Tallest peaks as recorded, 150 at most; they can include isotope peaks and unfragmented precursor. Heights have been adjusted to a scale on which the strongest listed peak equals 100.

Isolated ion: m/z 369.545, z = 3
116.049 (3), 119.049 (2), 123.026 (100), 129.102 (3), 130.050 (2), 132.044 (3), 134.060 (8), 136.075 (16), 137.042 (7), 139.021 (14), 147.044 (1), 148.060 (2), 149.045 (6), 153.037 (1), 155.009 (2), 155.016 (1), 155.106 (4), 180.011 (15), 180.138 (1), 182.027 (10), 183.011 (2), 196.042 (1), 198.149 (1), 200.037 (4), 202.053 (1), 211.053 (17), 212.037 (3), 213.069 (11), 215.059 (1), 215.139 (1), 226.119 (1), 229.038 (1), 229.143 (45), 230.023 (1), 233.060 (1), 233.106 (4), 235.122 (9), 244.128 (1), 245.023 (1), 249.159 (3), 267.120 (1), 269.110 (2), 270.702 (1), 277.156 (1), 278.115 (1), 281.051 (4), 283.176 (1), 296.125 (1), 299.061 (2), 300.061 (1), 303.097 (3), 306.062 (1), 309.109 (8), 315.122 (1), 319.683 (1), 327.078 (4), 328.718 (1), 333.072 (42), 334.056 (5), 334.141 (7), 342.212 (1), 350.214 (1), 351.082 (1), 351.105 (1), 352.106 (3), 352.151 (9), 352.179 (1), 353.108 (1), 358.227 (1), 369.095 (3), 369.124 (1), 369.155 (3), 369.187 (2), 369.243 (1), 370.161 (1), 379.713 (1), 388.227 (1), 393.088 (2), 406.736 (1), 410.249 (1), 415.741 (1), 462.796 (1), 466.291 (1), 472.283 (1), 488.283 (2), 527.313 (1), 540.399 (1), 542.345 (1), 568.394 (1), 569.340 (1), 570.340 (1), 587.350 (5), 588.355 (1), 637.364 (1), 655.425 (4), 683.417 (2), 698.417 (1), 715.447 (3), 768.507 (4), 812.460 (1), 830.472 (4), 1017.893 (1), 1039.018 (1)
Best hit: YLDKVRALE
Match probability: 90%
Modifications: none
Intensity explained: 9%
Precursor neutral mass: 1105.613 Da
Order not shown by the fragments: A7-L8
Matched peaks: 136.075 immonium Y, 587.350 y5+, 830.472 y7+, 249.159 a2+, 715.447 y6+, 148.060 y1+, 488.283 y4+, 130.050 y1-H2O+, 358.227 y6++, 569.340 y5-H2O+, 698.417 y6-NH3+, 388.227 b6++, 472.283 y8++, 812.460 y7-H2O+, 415.741 y7++, 379.713 b6-NH3++, 277.156 b2+, 570.340 y5-H2O+ 13C, 406.736 y7-H2O++, 588.355 y5+ 13C

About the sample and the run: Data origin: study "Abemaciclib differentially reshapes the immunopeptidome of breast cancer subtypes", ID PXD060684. Organism(s): Homo sapiens. Data were acquired on peptides that had not been treated with a protease. Measurements were performed with LTQ FT as the instrument.